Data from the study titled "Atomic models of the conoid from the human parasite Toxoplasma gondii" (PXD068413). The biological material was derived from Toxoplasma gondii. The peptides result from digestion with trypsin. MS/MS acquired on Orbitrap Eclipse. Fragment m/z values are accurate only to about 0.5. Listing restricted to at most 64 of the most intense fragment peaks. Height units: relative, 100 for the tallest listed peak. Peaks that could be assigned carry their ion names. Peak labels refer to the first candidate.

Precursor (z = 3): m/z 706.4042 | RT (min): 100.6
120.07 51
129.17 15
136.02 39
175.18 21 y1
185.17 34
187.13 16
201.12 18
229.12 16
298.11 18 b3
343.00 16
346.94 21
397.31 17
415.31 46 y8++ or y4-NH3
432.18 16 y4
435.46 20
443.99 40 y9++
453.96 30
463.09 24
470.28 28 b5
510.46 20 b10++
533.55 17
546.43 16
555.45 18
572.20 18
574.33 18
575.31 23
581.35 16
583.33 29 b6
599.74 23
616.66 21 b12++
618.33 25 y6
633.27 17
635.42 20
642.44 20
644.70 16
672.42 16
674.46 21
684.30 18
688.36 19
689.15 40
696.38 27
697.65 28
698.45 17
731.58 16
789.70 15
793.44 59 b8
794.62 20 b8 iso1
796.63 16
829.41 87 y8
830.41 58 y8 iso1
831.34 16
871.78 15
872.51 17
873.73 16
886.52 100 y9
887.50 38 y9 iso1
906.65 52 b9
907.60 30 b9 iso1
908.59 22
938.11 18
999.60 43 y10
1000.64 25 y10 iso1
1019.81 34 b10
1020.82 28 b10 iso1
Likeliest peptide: IPSTAIPLLIVIGPNGEEAGR
How sure: confident
Mods: none | Error: +0.7 ppm | Intensity explained: 49% | Cleavages seen: 12 of 20 | Taxon: Toxoplasma gondii | Precursor neutral mass: 2116.191 Da | Order taken from the database: I1-S3, T4-A5, P7-L8, P14-N15, G16-E17, E18-G20